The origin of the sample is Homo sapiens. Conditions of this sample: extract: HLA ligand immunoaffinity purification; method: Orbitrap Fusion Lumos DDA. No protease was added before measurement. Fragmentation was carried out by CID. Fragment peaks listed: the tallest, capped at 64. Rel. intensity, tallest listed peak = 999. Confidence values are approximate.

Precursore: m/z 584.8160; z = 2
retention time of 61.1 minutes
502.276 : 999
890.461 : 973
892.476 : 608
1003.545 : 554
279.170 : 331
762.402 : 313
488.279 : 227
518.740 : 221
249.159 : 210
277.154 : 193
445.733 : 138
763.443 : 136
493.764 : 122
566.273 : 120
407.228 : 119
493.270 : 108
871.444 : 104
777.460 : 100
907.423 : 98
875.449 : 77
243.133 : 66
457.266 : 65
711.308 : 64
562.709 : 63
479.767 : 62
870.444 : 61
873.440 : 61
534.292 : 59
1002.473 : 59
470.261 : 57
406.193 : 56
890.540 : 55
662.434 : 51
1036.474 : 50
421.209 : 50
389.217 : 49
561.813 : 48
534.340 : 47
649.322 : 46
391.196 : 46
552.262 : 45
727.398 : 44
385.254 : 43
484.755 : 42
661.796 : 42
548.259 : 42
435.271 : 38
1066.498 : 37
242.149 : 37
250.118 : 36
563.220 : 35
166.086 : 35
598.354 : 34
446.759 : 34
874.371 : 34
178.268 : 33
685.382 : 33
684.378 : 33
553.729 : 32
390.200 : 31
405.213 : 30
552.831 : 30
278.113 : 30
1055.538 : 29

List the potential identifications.
LYEKDIQLF (99%)

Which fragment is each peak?
mz,ion
502.276,b8²⁺
890.461,b7
892.476,y7
1003.545,b8
279.170,y2
762.402,b6
249.159,a2
277.154,b2
445.733,b7²⁺
493.764,b8-NH3²⁺
407.228,y3
493.270,b8-H2O²⁺
875.449,y7-NH3
873.440,b7-NH3
534.292,b4
470.261,int(DIQL)
406.193,b3
421.209,int(YEK)
389.217,y3-H2O
649.322,b5
242.149,int(IQ)
166.086,y1
390.200,y3-NH3
1055.538,y8

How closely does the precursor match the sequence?
The calculated value is m/z 584.8161, and the resulting error is -0.1 ppm.